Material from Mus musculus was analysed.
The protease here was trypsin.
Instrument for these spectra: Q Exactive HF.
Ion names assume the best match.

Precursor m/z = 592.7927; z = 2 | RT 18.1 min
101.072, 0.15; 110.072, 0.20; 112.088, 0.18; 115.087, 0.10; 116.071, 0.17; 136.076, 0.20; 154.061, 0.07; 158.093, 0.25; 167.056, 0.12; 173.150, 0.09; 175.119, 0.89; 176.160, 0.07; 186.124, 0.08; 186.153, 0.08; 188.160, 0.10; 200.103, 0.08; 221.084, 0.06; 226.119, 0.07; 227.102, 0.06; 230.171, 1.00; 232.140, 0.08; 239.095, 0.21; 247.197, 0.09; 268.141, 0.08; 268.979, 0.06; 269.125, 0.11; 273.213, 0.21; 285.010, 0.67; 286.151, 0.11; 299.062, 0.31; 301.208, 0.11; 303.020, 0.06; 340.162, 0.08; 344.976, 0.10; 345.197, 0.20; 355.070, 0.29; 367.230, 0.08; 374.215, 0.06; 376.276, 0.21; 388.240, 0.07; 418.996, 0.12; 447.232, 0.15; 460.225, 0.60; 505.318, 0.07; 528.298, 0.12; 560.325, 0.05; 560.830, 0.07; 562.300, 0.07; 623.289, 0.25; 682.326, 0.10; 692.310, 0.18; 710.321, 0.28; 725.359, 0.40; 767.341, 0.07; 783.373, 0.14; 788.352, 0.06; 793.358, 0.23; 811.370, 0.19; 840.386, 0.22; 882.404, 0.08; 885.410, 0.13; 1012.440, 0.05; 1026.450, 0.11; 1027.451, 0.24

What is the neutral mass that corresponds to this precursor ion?
1183.571 Da = 2 × (m/z − 1.00728).

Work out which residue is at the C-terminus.
R, that is, arginine.

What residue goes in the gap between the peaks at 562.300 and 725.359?
The residue matching the gap of 163.059 is tyrosine (Y), residue mass 163.063.

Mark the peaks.
Imm-Q at 101.072; Imm-R-17 at 112.088; Imm-Y at 136.076; y1-17 at 158.093; y1 at 175.119; intact tag at 230.171; y2-17 at 286.151; b1 at 345.197; y3 at 374.215; b2 at 460.225; y5 at 562.300; b3 at 623.289; a4 at 682.326; b4-18 at 692.310; b4 at 710.321; y6 at 725.359; a5 at 783.373; b5-18 at 793.358; b5 at 811.370; y7 at 840.386; b6 at 882.404

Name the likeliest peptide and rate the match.
[+229.1629]-DDYSTAQR (0.99)

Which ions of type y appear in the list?
y1, y3, y5, y6 and y7.

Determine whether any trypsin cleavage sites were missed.
Missed sites: 0.

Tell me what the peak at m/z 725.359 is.
For m/z 725.359, the assignment is y6: the last 6 residues (YSTAQR), charge 1+.